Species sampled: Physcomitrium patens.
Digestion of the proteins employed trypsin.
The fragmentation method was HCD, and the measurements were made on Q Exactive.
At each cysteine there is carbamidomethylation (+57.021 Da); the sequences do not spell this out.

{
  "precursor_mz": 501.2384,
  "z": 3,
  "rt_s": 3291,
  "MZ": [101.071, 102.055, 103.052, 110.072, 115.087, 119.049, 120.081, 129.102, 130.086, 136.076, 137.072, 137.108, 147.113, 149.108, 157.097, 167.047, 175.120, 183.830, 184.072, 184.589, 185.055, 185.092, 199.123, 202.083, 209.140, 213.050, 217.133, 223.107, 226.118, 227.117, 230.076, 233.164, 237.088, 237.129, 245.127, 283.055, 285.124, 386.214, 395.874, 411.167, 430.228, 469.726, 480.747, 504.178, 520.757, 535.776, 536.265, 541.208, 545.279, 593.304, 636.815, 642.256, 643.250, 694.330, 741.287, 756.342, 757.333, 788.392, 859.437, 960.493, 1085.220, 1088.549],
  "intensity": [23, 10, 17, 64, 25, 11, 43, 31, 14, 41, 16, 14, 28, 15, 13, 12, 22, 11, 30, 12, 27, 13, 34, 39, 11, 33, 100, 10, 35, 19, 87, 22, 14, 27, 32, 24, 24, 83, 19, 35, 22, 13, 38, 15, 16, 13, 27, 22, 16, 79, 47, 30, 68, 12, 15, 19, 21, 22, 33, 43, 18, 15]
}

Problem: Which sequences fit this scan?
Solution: NDSPQTASRPWDK
Match confidence: 99%

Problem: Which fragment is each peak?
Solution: 101.071 [Imm-Q] | 129.102 [y1-H2O] | 130.086 [y1-NH3] | 147.113 [y1] | 202.083 [a2] | 213.050 [b2-NH3] | 230.076 [b2] | 395.874 [y10³⁺] | 430.228 [y7²⁺] | 480.747 [y8²⁺] | 535.776 [y9-H2O²⁺] | 536.265 [y9-NH3²⁺] | 545.279 [y4] | 593.304 [y10²⁺] | 636.815 [y11²⁺] | 694.330 [y12²⁺] | 788.392 [y6] | 859.437 [y7] | 960.493 [y8] | 1088.549 [y9]